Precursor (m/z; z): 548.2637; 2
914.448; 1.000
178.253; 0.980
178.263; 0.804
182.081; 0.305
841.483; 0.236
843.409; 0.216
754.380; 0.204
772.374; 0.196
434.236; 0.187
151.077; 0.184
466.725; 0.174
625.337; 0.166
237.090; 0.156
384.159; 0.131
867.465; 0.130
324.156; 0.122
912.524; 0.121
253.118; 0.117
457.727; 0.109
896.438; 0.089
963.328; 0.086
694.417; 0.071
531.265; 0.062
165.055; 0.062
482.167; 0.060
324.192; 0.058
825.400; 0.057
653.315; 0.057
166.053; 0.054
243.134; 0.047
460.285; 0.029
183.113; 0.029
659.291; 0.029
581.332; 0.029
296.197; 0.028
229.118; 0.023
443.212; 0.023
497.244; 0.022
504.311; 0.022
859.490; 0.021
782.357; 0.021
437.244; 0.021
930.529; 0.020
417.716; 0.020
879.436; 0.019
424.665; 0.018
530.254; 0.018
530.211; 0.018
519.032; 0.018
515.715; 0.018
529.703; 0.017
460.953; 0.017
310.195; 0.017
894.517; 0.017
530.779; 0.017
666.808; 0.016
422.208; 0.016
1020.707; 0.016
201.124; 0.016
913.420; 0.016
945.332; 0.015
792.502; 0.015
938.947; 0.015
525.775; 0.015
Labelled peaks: 182.081 is y1 +Y | 253.118 is y2 +A | 324.156 is y3 +A | 437.244 is y4 +I | 653.315 is y6 +TD | 782.357 is y7 +E | 443.212 is b4 | 659.291 is b6 +TD | 772.374 is b7 +I | 843.409 is b8 +A | 914.448 is b9 +A | 825.400 is b8-H2O | 896.438 is b9-H2O
Candidate: EAIETDIAAY - 99%
Modifications: none | Theoretical neutral mass: 1094.5132 Da | Mass error: -0.3 ppm | Explained intensity: 33% | Bonds covered: 6 of 9 | Source protein: Spectrin beta chain, non-erythrocytic 1 (SPTBN1, Q01082) | Position in protein: 465-474 | Measured neutral mass: 1094.513 Da | Order taken from the database: E1-I3, T5-D6
Apparently also in the isolation window: EVIEKLFAM(+15.99) (2+, m/z 548.29): 166.053 is y1 | 229.118 is b2 | 237.090 is y2 | 384.159 is y3 | 497.244 is y4 | 625.337 is y5 | 754.380 is y6 | 859.490 is b7 | 867.465 is y7 | 930.529 is b8

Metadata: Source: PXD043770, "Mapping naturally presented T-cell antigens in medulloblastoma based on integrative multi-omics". Origin (species): Homo sapiens. The sample: material: brain tumor tissue; clinical group: medulloblastoma; extract: HLA class I immunoprecipitation (W6/32). Protease: none. Recorded with CID fragmentation (instrument: Orbitrap Fusion Lumos).